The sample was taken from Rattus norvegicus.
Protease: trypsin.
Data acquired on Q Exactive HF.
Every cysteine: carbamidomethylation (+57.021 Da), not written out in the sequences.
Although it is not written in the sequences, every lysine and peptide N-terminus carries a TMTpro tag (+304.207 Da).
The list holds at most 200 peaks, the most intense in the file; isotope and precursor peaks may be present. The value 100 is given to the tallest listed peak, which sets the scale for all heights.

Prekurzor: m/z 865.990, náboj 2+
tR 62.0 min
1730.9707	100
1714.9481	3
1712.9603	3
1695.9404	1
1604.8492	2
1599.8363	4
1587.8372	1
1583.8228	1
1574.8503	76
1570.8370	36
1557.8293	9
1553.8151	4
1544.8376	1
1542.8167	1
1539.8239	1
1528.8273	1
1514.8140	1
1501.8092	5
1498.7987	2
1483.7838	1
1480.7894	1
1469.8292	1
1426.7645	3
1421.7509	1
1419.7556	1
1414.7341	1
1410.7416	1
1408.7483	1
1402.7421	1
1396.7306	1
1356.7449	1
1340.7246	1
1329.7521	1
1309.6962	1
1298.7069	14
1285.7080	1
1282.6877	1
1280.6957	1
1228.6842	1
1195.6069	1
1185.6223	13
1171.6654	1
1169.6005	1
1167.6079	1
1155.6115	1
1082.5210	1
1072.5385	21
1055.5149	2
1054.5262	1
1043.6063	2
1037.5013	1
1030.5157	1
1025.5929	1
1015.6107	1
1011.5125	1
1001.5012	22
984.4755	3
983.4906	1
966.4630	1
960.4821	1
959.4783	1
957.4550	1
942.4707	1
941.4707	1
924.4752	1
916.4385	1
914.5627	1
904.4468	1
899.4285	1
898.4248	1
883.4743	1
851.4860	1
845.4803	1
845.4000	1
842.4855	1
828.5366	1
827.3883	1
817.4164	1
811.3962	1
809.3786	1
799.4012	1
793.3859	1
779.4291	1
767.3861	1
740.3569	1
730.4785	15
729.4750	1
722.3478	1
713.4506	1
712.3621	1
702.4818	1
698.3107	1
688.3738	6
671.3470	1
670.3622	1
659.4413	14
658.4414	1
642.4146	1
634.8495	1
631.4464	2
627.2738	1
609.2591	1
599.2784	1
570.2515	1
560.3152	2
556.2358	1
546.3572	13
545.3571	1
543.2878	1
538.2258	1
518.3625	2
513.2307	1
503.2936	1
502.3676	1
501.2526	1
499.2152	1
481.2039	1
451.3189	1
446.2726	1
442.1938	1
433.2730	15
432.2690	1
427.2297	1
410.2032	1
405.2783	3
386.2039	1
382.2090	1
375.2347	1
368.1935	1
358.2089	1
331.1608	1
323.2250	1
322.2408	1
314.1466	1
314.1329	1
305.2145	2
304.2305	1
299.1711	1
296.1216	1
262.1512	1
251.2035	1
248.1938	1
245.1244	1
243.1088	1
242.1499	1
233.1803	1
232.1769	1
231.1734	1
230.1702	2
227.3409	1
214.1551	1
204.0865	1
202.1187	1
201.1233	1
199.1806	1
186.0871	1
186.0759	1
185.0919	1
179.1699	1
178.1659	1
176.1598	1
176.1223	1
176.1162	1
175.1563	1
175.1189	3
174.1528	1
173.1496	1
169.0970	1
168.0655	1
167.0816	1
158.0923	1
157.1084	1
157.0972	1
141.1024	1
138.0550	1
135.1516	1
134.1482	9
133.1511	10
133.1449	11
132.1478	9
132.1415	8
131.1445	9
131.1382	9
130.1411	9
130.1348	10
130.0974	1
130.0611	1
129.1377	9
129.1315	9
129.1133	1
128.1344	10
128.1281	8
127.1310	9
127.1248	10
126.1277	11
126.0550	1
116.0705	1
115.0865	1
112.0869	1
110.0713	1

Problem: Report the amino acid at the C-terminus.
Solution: Arginine [R].

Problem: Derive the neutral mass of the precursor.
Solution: Neutral mass = 2 × (m/z − 1.00728) = 1729.965 Da.

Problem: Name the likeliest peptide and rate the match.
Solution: QLIAPSEQGGALSR (99%)

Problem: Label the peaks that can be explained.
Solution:
mz,ion
175.12,y1
262.15,y2
375.23,y3
446.27,y4
503.29,y5
560.32,y6
688.37,y7
817.42,y8
904.45,y9
1001.50,y10
501.25,y10++
1072.54,y11
1185.62,y12
1298.71,y13
433.27,b1
546.36,b2
659.44,b3
730.48,b4
914.56,b6
1043.61,b7
1171.67,b8
1228.68,b9
1285.71,b10
1356.74,b11
1469.83,b12
157.11,y1-H2O
158.09,y1-NH3
245.12,y2-NH3
358.21,y3-NH3
543.29,y6-NH3
670.36,y7-H2O
671.35,y7-NH3
799.40,y8-H2O
983.49,y10-H2O
984.48,y10-NH3
1054.53,y11-H2O
1055.51,y11-NH3
1167.61,y12-H2O
1280.70,y13-H2O
642.41,b3-NH3
713.45,b4-NH3
1025.59,b7-H2O
1539.82,b13-NH3
405.28,a1
518.36,a2
631.45,a3
702.48,a4
1015.61,a7
1730.97,precursor
186.09,GGA internal
242.15,GAL internal
243.11,QGG internal
296.12,PSE-H2O internal
299.17,GGAL internal
314.13,PSE internal
314.15,QGGA internal
442.19,PSEQ internal
499.22,PSEQG internal
556.24,PSEQGG internal
112.09,imm R-NH3
129.11,imm R
305.21,intact tag
126.13,reporter ion
127.12,reporter ion
127.13,reporter ion
128.13,reporter ion
128.13,reporter ion
129.13,reporter ion
129.14,reporter ion
130.13,reporter ion
130.14,reporter ion
131.14,reporter ion
131.14,reporter ion
132.14,reporter ion
132.15,reporter ion
133.14,reporter ion
133.15,reporter ion
134.15,reporter ion
135.15,reporter ion
176.12,y1 M+1

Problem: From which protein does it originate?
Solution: AP-3 complex subunit beta (Ap3b2, A0ABK0LE23), residues 627 to 640.

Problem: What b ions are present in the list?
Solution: b1, b2, b3, b4, b6, b7, b8, b9, b10, b11 and b12.

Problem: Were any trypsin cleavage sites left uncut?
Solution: No missed cleavages.